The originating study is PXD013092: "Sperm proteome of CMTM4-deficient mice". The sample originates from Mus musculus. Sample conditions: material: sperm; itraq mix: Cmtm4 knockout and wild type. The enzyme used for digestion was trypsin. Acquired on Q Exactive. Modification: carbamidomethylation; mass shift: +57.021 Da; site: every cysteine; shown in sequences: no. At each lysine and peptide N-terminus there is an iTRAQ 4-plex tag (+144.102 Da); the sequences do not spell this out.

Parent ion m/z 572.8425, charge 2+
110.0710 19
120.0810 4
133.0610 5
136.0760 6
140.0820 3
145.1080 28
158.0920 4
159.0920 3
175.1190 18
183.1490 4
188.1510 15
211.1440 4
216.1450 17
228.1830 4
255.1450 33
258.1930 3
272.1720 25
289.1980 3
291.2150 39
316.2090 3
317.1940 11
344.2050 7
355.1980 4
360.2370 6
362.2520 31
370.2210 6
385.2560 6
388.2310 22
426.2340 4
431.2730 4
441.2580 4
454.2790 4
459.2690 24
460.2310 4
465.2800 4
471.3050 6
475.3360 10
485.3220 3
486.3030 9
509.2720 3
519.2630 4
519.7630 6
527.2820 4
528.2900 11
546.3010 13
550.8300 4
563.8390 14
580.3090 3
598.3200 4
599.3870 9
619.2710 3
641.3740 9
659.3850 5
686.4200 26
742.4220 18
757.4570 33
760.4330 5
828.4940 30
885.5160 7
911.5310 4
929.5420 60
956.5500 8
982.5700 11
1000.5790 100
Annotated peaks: [(145.1080, "intact tag"), (158.0920, "y1-NH3+"), (175.1190, "y1+"), (183.1490, "IP-CO internal"), (188.1510, "a1+"), (211.1440, "IP internal"), (216.1450, "b1+"), (255.1450, "y2-NH3+"), (272.1720, "y2+"), (289.1980, "a2+"), (317.1940, "b2+"), (360.2370, "a3+"), (370.2210, "b3-H2O+"), (385.2560, "y3+"), (388.2310, "b3+"), (431.2730, "a4+"), (441.2580, "b4-H2O+"), (459.2690, "b4+"), (486.3030, "y4+"), (528.2900, "b5-H2O+"), (546.3010, "b5+"), (563.8390, "p-H2O++"), (599.3870, "y5+"), (641.3740, "b6-H2O+"), (659.3850, "b6+"), (686.4200, "y6+"), (742.4220, "b7-H2O+"), (757.4570, "y7+"), (760.4330, "b7+"), (828.4940, "y8+"), (911.5310, "y9-H2O+"), (929.5420, "y9+")]
Leading candidate: ATAASLTIPR
Certainty: 99%
Alternatives: none
Modified residues: only the fixed ones; Chemical formula: C47[13C]3H89N14[15N]O15; Precursor mass error: -2.5 ppm; Intensity explained: 60%; Bonds covered: 9 of 9; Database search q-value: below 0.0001; Protein's organism: Mus musculus; Measured neutral mass: 1143.670 Da